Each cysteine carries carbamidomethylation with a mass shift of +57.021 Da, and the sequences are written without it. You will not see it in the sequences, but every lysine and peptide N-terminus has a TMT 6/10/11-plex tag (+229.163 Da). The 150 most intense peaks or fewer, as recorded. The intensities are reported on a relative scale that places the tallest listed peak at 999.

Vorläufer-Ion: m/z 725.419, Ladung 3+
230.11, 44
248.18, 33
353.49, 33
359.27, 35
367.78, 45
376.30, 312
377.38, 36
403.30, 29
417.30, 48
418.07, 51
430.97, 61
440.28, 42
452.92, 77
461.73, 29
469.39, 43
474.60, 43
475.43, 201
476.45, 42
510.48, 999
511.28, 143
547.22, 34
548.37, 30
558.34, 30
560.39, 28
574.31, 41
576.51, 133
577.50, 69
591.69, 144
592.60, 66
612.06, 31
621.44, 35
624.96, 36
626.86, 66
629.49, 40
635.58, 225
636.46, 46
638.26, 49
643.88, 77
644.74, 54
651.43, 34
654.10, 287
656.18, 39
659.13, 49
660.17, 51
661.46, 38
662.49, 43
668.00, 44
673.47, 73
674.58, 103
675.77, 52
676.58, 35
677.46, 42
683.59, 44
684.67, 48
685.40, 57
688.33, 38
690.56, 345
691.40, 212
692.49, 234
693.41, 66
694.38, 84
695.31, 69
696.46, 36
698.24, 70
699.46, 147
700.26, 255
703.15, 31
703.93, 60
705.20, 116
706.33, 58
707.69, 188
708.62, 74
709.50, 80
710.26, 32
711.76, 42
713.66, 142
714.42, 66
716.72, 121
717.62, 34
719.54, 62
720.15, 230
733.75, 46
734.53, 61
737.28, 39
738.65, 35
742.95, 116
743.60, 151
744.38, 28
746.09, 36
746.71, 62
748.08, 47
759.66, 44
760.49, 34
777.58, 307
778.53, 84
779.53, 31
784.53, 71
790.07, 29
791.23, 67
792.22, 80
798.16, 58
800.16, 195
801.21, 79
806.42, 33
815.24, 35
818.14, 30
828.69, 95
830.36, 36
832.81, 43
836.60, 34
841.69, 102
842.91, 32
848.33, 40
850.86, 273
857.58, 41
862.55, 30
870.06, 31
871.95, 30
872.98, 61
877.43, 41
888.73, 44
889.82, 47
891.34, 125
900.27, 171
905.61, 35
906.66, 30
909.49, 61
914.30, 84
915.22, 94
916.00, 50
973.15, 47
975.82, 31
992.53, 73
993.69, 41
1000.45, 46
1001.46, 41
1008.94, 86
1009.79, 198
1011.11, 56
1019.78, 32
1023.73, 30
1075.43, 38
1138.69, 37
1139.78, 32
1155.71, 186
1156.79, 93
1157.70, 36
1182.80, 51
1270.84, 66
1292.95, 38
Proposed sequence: KFVADYSQSNTVK [99%]
Calculated mass: 2173.2352 Da; Share of listed intensity explained: 34%; Backbone bonds with an ion: 8 of 12; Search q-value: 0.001; Protein match: Solute carrier family 25 member 44 (Slc25a44, Q8BGF9); Residues whose order the peaks leave open: K1-D5
Assignments: 376.30 (y1) | 475.43 (y2) | 576.51 (y3) | 690.56 (y4) | 777.58 (y5) | 905.61 (y6) | 1155.71 (y8) | 1019.78 (b5) | 510.48 (b5^2) | 1182.80 (b6) | 635.58 (b7^2) | 699.46 (b8^2) | 742.95 (b9^2) | 800.16 (b10^2) | 850.86 (b11^2) | 900.27 (b12^2) | 841.69 (b11-H2O^2) | 377.38 (y1 13C) | 476.45 (y2 13C) | 778.53 (y5 13C) | 1156.79 (y8 13C)

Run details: The sample material stems from Mus musculus. Live cells incubated with HMO probes (25 µM, 30 min), UV 365 nm crosslinked, lysed; CuAAC with biotin-PEG4-azide, streptavidin enrichment, on-bead trypsin digestion, TMT labeling, pooled; Orbitrap Fusion/Fusion Lumos LC-MS/MS. Conditions of this sample: strain: RAW 264.7; material: macrophage cells; extract: streptavidin enrichment of probe-crosslinked proteins. Proteins were proteolysed with trypsin. Precursors were fragmented using CID. Fragment masses are of low resolution, good to about 0.5 m/z.